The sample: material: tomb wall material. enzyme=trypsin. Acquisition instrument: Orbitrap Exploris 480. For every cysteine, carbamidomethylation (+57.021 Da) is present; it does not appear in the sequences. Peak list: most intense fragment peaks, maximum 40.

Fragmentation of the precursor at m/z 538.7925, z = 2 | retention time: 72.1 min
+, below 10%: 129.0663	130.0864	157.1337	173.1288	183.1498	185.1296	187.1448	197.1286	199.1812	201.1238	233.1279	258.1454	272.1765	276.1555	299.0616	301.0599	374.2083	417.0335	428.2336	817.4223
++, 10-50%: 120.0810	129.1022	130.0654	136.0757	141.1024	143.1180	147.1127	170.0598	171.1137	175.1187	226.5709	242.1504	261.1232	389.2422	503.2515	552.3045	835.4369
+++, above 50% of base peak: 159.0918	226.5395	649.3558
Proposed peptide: AGLWPYLEK
Estimated confidence: 99%
Molecular formula: C53H77N11O13
Precursor mass error: +0.2 ppm
Intensity explained: 63%
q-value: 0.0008
Annotation:
159.09,immonium W
649.36,y5
129.10,y1-H2O
136.08,immonium Y
261.12,internal PY
835.44,y6
147.11,y1
389.24,y3
143.12,internal GL-CO
242.15,b3
503.25,internal PYLE
171.11,internal GL
552.30,y4
233.13,internal PY-CO
374.21,internal PYL
428.23,b4
276.16,y2
129.07,b2
130.09,y1-NH3
817.42,y6-H2O
258.15,y2-H2O